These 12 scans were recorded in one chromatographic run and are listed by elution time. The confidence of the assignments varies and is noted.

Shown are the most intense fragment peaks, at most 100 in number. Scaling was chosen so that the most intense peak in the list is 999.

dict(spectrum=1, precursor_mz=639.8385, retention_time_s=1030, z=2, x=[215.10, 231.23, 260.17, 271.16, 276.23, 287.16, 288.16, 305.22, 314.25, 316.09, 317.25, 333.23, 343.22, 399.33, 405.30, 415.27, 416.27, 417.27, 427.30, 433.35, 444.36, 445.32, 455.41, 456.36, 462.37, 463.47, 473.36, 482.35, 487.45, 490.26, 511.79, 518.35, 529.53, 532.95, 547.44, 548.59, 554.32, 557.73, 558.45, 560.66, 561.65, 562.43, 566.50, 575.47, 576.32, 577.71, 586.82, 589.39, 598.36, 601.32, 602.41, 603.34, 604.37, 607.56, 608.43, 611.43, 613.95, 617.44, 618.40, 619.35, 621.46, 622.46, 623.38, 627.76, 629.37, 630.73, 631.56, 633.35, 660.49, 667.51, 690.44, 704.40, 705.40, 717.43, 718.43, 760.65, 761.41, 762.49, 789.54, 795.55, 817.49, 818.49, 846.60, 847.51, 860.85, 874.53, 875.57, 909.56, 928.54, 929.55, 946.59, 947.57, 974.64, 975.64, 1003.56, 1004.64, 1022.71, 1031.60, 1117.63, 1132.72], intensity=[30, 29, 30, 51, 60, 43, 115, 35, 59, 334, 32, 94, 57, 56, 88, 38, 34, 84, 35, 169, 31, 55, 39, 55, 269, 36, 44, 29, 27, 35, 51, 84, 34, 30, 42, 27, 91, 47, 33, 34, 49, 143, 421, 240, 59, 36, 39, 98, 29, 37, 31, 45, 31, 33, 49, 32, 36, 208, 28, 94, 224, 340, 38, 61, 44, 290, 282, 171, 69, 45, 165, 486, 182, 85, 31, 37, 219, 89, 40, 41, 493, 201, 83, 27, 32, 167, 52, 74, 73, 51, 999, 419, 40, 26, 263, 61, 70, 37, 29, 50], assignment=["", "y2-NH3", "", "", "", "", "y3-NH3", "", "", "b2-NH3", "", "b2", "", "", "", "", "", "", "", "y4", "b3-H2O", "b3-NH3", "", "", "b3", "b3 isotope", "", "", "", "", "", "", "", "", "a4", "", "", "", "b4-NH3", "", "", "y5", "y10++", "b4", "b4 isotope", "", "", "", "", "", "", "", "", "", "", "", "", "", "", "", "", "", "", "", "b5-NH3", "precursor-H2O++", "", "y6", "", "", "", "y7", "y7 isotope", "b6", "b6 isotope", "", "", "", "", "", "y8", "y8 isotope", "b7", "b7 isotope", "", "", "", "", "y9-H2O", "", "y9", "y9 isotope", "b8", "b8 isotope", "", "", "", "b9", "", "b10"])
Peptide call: FK[+57.0215]EIAAEQGTK
Reliability: moderate, 65%
Also possible: [+57.0215]-FKEIAAEQGTK [very weak, 10%]

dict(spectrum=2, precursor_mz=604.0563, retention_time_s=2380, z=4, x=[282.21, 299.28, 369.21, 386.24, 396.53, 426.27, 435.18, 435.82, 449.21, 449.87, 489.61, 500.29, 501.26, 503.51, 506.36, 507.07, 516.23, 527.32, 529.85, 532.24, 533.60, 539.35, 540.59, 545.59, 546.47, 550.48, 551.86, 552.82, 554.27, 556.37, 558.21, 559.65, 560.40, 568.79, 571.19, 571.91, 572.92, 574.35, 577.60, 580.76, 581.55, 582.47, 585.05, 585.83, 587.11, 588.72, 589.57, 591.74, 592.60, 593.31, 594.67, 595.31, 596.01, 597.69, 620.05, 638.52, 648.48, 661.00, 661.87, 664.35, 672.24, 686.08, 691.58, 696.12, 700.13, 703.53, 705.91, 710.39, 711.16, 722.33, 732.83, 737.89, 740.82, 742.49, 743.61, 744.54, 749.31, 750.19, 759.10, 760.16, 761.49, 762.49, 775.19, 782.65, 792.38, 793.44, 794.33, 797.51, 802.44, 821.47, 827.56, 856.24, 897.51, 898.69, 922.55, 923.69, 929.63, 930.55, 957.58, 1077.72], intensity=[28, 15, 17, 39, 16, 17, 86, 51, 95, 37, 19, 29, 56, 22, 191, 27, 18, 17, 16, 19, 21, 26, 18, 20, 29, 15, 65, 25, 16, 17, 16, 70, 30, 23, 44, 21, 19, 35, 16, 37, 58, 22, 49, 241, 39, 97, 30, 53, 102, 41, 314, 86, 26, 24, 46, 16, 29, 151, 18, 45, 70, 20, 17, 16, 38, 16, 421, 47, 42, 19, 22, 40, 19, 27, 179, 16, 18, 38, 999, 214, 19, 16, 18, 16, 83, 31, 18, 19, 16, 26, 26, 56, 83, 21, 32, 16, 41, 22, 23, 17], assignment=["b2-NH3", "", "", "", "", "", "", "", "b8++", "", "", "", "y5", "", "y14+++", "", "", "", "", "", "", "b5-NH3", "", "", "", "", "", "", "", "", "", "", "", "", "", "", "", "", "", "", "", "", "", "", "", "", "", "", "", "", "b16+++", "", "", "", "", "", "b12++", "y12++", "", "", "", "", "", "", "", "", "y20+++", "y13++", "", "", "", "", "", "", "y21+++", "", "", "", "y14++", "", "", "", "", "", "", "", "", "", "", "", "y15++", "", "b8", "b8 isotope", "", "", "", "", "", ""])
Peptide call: [+57.0215]-KLTGVFGHPVSDRENSMTAGPR
Reliability: weak, 45%
Also possible: K[+57.0215]LTGVFGHPVSDRENSMTAGPR [very weak, 25%]

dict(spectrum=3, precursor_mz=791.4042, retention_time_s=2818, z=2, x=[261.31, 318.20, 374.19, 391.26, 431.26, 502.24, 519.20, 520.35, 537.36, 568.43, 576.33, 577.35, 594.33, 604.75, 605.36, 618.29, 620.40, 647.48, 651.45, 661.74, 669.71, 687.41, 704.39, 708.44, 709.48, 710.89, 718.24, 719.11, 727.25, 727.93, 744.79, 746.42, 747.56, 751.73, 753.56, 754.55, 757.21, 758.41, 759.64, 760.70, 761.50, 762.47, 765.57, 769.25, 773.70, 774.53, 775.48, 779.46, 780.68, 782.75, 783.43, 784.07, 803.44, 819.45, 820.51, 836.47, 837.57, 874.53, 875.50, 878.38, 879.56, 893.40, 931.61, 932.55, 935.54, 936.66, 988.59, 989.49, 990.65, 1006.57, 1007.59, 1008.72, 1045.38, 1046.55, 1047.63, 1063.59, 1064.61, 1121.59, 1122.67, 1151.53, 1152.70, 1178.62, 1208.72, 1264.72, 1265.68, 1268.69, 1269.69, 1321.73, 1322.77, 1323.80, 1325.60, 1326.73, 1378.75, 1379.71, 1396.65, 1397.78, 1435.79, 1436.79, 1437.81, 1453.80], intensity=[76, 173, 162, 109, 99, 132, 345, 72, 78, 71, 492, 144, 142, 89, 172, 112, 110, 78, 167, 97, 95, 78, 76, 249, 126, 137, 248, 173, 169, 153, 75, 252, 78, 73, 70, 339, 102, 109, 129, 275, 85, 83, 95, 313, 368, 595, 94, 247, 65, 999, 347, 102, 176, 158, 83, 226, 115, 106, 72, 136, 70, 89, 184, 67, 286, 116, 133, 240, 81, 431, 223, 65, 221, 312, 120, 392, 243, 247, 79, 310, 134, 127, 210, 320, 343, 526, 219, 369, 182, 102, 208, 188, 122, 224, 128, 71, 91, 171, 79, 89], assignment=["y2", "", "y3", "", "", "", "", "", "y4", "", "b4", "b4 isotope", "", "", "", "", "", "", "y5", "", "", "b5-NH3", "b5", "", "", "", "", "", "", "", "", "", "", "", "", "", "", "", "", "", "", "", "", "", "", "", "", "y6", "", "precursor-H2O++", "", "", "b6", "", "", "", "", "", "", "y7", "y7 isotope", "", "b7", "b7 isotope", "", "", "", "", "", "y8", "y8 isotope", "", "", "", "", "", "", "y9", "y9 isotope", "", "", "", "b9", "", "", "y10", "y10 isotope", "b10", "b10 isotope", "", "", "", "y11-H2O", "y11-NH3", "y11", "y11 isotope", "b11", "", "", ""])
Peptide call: [+57.0215]-KQFDQVQNYINK
Reliability: weak, 55%
Also possible: K[+57.0215]QFDQVQNYINK [very weak, 15%]

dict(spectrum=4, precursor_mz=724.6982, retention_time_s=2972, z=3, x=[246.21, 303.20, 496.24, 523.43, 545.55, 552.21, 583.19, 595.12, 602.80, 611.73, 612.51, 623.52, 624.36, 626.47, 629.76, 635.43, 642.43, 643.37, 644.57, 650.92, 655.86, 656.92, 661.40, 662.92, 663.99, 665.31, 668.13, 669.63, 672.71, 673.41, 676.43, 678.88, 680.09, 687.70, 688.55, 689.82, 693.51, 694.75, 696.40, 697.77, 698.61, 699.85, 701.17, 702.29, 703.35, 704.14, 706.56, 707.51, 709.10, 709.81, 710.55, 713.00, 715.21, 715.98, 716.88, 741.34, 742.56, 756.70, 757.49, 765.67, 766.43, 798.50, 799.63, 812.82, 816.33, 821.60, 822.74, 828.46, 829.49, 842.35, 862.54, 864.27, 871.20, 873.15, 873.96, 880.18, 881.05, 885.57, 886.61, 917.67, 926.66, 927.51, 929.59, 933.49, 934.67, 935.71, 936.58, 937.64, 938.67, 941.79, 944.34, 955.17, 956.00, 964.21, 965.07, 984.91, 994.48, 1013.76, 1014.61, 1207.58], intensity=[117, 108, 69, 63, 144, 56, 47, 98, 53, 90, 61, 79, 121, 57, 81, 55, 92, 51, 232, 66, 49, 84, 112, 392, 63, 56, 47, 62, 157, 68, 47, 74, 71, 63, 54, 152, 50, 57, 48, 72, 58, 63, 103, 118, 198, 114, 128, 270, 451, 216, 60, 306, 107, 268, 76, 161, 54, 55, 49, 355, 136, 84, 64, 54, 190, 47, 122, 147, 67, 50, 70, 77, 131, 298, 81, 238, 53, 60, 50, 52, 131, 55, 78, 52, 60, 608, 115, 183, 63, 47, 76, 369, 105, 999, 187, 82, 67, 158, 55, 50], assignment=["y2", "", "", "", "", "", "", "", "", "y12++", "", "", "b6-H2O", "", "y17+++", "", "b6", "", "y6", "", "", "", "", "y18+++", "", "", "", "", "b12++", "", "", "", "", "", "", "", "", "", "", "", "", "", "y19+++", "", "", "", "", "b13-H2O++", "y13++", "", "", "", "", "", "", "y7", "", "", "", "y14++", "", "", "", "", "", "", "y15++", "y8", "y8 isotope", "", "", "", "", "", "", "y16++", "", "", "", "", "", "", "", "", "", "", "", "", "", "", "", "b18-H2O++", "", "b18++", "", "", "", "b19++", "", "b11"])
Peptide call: ADVQDLNH[+57.0215]GTVHSPSPVDVK
Reliability: moderate, 70%

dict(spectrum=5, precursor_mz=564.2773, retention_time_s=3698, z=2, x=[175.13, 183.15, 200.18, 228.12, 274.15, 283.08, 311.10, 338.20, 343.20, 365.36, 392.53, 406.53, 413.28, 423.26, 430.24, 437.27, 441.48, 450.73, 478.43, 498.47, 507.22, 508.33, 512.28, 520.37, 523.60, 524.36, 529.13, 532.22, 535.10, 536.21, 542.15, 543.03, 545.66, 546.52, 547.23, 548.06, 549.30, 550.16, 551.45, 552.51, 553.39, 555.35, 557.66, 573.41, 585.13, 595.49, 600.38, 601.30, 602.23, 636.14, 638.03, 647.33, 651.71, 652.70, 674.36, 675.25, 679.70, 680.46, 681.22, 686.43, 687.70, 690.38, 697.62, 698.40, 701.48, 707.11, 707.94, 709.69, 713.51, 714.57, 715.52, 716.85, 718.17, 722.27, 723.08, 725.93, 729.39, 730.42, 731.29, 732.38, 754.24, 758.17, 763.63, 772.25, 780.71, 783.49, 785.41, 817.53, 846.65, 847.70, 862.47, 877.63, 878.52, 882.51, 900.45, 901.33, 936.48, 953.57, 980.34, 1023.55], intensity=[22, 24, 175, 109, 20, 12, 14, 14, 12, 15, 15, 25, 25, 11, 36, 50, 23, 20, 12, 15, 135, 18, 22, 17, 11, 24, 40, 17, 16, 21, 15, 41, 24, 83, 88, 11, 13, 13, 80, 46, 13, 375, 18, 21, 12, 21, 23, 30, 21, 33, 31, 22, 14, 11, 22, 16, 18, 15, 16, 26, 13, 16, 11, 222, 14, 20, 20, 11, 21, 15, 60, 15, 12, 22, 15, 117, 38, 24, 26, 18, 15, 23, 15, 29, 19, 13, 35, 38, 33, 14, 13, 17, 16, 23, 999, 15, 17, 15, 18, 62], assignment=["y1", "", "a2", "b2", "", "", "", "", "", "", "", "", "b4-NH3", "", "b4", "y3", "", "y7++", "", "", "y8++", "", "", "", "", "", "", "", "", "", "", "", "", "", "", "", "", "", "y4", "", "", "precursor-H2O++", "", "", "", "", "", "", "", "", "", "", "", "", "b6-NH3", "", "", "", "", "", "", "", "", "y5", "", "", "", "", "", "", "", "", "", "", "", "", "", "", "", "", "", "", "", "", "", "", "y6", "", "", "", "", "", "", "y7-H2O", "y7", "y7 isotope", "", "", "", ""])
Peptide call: NLN[+0.9840]SFNYVR
Reliability: very strong, 99%
Error: -0.6 ppm
Organism: Staphylococcus aureus

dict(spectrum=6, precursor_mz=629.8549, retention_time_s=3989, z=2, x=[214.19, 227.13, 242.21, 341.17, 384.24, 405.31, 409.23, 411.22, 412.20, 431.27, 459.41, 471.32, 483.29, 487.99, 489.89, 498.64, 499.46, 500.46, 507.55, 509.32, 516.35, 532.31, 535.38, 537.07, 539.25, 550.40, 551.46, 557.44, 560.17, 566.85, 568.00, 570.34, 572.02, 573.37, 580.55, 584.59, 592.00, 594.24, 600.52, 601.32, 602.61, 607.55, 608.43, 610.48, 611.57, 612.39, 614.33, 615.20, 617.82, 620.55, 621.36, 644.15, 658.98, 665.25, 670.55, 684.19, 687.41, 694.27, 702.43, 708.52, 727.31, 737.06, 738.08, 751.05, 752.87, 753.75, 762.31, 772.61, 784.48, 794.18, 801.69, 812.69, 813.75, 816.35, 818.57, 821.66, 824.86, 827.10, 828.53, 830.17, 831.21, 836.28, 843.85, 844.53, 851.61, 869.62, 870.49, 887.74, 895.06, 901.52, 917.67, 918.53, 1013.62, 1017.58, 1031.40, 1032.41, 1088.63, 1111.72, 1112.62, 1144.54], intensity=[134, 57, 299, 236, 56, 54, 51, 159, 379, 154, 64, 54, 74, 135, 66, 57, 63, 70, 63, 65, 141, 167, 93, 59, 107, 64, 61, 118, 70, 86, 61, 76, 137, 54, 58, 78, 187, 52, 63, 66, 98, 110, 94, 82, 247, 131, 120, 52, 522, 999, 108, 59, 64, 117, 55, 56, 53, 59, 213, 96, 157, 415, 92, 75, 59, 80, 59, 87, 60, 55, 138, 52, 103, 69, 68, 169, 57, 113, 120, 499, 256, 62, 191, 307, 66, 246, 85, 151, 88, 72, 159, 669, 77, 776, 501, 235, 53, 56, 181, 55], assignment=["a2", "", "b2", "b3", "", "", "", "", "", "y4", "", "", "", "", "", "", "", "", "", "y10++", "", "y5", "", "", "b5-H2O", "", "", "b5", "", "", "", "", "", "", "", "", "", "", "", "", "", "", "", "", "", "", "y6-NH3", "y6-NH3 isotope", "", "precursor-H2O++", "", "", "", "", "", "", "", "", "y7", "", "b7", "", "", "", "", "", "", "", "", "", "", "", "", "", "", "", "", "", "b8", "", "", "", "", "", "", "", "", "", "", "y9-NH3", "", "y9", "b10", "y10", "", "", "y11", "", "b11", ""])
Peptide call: [+57.0215]-IAVSEAVTNAVK
Reliability: weak, 60%

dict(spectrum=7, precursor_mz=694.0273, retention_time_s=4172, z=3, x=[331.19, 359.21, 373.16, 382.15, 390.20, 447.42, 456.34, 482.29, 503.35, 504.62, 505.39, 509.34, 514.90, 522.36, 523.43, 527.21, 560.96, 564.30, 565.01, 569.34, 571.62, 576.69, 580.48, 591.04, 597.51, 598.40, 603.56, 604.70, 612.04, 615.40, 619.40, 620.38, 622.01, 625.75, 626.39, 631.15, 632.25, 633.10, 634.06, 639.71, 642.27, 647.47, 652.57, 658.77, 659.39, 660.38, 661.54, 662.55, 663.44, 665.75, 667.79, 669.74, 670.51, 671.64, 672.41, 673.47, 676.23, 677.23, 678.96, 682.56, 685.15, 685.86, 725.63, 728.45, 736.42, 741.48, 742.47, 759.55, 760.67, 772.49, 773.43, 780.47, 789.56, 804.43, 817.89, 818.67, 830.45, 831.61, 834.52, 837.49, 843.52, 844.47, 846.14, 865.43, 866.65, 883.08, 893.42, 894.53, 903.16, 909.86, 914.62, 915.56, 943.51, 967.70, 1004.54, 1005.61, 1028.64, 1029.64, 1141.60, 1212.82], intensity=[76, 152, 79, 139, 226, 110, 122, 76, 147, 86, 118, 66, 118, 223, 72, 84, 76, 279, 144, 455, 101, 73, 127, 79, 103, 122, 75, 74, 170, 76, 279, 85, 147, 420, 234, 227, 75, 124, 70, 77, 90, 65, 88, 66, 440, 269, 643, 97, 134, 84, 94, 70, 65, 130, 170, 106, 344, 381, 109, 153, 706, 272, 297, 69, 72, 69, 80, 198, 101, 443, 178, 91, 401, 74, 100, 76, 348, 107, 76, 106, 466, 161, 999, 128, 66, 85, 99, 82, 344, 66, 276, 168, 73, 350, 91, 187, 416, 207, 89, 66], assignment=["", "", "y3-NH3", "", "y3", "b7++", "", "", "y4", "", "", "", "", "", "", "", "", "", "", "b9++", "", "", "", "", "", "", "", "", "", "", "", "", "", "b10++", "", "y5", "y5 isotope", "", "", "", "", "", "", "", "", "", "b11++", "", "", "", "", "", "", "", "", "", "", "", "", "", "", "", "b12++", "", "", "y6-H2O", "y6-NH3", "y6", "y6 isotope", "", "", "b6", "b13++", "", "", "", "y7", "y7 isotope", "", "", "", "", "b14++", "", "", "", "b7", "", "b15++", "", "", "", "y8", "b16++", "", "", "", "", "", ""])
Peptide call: [+57.0215]-TKHNLEIDELAQQLNEK
Reliability: weak, 40%
Also possible: TKH[+57.0215]NLEIDELAQQLNEK [very weak, 20%]; TK[+57.0215]HNLEIDELAQQLNEK [very weak, 10%]

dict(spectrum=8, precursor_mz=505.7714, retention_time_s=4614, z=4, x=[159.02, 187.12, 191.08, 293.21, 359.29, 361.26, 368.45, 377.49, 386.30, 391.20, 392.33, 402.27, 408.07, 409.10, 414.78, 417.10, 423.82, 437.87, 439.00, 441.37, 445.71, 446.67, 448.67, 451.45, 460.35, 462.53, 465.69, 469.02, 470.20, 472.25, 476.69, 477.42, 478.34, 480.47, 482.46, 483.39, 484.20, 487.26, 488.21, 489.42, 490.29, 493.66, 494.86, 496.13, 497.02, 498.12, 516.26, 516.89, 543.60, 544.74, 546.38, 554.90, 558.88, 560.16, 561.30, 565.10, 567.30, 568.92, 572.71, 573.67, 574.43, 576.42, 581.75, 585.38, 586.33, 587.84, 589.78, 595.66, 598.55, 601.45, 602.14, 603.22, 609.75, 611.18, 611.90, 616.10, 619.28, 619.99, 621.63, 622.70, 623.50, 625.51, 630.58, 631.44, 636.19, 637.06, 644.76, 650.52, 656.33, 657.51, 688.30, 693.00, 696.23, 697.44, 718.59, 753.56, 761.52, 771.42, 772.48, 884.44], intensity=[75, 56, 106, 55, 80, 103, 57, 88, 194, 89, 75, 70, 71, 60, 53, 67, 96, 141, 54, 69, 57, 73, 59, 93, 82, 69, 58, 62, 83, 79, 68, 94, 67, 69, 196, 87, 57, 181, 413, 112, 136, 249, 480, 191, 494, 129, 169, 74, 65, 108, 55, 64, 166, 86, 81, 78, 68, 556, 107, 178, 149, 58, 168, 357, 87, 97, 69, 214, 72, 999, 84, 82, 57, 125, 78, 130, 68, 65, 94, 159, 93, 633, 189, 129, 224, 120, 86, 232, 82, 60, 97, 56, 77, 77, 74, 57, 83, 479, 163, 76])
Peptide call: no reliable match

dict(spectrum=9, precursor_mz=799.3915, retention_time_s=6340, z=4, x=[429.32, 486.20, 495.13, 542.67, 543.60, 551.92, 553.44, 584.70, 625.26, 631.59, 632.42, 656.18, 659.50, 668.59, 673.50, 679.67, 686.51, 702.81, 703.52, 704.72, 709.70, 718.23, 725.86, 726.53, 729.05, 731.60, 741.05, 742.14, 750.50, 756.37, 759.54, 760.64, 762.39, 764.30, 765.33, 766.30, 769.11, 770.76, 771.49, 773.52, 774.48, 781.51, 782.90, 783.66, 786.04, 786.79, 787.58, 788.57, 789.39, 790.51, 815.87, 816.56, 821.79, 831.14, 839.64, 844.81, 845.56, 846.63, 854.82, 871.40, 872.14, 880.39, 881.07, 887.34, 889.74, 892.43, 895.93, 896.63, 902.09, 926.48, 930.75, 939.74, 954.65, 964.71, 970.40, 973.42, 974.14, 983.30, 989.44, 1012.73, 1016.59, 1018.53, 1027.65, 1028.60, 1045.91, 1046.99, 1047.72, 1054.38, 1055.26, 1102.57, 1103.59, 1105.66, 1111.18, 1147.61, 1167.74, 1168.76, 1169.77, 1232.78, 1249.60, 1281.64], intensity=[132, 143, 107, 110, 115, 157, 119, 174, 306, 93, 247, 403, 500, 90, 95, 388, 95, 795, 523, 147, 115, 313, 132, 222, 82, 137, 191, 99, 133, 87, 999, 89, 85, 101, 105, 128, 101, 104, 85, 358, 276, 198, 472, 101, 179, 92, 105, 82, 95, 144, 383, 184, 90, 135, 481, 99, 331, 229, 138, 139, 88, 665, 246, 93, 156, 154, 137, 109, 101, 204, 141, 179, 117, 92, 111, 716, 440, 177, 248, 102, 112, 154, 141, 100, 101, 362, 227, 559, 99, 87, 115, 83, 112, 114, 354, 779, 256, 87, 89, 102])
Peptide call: unassigned

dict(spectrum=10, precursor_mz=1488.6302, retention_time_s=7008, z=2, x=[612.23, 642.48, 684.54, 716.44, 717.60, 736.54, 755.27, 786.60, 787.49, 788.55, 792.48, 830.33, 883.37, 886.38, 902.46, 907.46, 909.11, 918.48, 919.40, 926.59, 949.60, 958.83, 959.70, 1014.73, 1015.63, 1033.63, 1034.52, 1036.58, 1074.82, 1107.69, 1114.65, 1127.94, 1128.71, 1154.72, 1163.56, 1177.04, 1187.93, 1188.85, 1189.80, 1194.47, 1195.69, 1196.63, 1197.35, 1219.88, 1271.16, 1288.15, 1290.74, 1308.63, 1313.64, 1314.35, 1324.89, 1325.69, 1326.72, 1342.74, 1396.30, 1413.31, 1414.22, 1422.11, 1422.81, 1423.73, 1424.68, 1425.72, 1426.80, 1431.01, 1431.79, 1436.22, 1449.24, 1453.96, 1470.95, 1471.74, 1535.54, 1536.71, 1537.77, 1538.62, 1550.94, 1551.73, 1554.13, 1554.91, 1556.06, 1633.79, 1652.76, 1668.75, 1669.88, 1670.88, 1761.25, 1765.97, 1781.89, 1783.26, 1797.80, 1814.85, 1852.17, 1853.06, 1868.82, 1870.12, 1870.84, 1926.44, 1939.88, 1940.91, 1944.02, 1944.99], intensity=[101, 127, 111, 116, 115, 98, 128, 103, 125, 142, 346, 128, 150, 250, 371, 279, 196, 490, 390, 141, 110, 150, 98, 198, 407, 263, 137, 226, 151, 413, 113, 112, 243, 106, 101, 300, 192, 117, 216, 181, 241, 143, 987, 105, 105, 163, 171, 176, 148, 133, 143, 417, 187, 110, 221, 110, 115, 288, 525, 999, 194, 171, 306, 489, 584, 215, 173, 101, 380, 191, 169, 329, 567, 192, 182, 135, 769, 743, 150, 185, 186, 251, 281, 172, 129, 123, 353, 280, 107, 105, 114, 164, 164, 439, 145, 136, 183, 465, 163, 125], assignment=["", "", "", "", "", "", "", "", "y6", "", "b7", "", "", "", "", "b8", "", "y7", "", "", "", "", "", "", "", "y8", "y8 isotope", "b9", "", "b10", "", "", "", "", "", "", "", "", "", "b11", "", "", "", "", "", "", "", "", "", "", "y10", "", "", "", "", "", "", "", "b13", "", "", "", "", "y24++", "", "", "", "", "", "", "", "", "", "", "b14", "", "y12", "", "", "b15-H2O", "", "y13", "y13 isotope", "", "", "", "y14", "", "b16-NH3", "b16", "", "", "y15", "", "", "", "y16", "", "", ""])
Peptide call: DAYSFHADEASLDQTYQDMYQAYSR isolated at M+1
Reliability: very strong, 98%
Organism: Staphylococcus aureus

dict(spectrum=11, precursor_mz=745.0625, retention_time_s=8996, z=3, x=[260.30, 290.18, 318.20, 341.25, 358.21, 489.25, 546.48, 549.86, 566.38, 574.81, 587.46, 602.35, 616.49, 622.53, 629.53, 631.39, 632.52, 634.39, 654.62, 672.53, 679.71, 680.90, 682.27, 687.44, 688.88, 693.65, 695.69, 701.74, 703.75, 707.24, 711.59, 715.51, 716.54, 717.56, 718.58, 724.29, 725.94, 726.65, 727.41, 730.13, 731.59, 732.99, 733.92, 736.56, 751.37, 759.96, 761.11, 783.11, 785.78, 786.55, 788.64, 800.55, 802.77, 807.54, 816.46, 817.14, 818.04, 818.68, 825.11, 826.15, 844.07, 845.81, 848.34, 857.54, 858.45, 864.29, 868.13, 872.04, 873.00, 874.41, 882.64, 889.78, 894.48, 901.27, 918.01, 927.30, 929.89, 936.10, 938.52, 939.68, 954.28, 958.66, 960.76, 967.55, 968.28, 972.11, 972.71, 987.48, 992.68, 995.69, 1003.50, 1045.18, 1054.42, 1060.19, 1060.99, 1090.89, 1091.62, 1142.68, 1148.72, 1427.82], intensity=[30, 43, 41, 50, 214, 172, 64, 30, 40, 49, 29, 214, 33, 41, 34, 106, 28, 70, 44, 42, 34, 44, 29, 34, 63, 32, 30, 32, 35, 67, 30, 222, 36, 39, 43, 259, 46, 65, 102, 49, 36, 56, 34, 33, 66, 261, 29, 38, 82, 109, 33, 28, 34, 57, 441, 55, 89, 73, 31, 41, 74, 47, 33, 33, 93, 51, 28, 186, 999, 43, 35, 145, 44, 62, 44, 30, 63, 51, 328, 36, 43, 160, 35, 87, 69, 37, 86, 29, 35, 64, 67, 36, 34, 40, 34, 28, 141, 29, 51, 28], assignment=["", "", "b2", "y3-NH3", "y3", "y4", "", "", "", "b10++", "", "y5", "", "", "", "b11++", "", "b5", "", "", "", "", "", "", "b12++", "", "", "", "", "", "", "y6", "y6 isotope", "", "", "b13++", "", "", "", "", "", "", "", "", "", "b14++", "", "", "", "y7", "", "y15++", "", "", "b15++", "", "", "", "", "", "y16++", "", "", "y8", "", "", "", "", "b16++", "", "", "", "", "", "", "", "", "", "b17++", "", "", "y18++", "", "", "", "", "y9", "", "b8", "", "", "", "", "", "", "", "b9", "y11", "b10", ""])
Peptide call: [+57.0215]-FITQSPFNVGIDAAILMNPK
Reliability: moderate, 65%

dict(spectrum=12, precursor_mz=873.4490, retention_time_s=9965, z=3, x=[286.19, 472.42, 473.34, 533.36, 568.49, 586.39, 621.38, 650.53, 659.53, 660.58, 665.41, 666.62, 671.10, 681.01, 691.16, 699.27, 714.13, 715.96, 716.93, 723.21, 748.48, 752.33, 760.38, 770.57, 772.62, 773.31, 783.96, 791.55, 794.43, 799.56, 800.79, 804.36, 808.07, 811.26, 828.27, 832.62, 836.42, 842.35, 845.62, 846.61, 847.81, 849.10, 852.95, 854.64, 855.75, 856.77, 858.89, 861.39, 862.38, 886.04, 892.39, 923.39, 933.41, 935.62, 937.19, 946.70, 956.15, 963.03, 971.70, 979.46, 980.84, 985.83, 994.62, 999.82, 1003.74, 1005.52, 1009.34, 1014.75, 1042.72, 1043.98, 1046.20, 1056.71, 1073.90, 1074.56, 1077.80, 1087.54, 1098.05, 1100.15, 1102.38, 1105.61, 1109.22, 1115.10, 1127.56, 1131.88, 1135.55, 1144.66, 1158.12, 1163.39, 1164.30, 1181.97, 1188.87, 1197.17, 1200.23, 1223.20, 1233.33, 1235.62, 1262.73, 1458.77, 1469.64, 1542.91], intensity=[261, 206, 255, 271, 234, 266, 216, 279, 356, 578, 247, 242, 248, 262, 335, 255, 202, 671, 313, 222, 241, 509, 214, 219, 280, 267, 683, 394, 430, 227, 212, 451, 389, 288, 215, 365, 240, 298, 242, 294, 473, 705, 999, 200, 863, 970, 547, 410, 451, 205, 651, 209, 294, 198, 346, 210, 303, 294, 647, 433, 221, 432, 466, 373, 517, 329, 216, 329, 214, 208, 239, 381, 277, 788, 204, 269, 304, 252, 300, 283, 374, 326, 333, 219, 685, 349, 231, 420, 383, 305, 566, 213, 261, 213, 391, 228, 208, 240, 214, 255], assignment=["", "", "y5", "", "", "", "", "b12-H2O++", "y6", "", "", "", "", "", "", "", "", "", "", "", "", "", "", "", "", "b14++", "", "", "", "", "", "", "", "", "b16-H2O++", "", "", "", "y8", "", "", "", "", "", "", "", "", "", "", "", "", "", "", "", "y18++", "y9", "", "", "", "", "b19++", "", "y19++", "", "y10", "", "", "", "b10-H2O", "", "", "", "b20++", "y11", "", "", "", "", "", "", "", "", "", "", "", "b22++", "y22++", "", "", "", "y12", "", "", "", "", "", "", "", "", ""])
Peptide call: GFVVEVDGEKQ[+0.9840]QLNAGTSVWAAGVR
Reliability: weak, 60%
Also possible: GFVVEVDGEKQQ[+0.9840]LNAGTSVWAAGVR [very weak, 15%]; GFVVEVDGEKQQLN[+0.9840]AGTSVWAAGVR [very weak, 10%]
Organism: Staphylococcus aureus

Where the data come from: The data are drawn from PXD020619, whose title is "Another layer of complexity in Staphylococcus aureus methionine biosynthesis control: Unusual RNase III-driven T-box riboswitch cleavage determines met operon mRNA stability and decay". The sample was prepared from Staphylococcus aureus subsp. aureus str. Newman. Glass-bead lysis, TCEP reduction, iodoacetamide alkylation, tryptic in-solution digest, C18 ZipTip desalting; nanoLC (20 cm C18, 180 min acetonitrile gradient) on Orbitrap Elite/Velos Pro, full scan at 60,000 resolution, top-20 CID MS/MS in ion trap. Sample details: strain: Newman; material: cells; medium: chemically defined medium without methionine; treatment: methionine addition after methionine deprivation; dose: 10 mM methionine; time: 240 min after methionine addition; method: Orbitrap Elite, label-free. Protease for the digest: trypsin. The data were collected using CID fragmentation. MS2 resolution: low (0.5 m/z tolerance).